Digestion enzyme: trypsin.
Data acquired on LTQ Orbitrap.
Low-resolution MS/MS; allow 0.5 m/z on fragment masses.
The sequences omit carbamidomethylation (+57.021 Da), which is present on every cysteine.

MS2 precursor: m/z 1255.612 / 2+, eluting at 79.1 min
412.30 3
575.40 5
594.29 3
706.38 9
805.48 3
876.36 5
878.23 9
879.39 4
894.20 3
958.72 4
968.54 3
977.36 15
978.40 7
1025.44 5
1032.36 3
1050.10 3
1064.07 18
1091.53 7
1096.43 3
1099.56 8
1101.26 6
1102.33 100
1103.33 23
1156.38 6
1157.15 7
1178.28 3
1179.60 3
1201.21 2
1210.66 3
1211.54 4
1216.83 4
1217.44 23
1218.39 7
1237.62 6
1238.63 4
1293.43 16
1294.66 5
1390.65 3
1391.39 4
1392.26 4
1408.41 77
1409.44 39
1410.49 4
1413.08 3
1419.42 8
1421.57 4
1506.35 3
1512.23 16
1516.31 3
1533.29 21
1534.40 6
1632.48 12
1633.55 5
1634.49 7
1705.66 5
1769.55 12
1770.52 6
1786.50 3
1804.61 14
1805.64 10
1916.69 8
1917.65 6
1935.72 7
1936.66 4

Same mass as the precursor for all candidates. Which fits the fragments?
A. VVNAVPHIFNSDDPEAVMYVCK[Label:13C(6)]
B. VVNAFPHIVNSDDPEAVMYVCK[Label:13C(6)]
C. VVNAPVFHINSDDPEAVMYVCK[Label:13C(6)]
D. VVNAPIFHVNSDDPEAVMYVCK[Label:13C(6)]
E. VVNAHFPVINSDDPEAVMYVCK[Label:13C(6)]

Option D.

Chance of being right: 99%
Assignments: 594.29 = b6, 878.23 = b8, 879.39 = b8 13C, 958.72 = y16++, 977.36 = b9, 978.40 = b9 13C, 1064.07 = y18++, 1091.53 = b10, 1102.33 = y9, 1103.33 = y9 13C, 1156.38 = y20++, 1178.28 = b11, 1217.44 = y10, 1218.39 = y10 13C, 1293.43 = b12, 1391.39 = b13-NH3, 1392.26 = b13-NH3 13C, 1408.41 = b13, 1409.44 = b13 13C, 1419.42 = y12, 1533.29 = y13, 1534.40 = y13 13C, 1632.48 = y14, 1633.55 = y14 13C, 1634.49 = b15, 1705.66 = b16, 1769.55 = y15, 1770.52 = y15 13C, 1804.61 = b17, 1805.64 = b17 13C, 1916.69 = y16, 1935.72 = b18, 1936.66 = b18 13C